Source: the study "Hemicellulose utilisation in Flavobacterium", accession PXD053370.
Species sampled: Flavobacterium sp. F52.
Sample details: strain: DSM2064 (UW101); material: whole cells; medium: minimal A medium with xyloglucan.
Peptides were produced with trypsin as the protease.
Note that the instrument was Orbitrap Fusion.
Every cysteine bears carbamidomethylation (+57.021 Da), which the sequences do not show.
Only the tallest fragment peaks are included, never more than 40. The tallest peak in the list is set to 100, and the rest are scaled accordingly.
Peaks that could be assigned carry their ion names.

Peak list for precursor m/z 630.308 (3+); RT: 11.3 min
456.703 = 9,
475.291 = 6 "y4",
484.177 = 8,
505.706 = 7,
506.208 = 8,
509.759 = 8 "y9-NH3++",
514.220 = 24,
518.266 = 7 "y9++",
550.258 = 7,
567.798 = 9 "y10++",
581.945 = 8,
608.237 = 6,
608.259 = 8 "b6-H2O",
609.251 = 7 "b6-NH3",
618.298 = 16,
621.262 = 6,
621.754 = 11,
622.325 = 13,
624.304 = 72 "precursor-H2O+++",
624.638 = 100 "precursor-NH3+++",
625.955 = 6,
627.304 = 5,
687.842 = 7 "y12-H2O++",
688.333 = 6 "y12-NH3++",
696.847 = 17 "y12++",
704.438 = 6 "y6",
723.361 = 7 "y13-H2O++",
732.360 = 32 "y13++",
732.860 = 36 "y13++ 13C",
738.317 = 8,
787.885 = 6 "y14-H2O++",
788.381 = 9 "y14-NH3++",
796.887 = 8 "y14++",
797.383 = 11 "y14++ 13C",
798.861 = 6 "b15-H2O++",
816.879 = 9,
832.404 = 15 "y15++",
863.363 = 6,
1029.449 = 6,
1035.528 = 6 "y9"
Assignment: QPAEAEEVSEDKTAEKK, 0.99
Mods: none; Formula: C78H129N21O33; Calculated mass: 1887.9062 Da; Share of listed intensity explained: 70%; Cleavages seen: 8 of 16; Precursor neutral mass: 1887.902 Da; Order not shown by the fragments: Q1-P2, S9-D11, K12-T13, A14-K17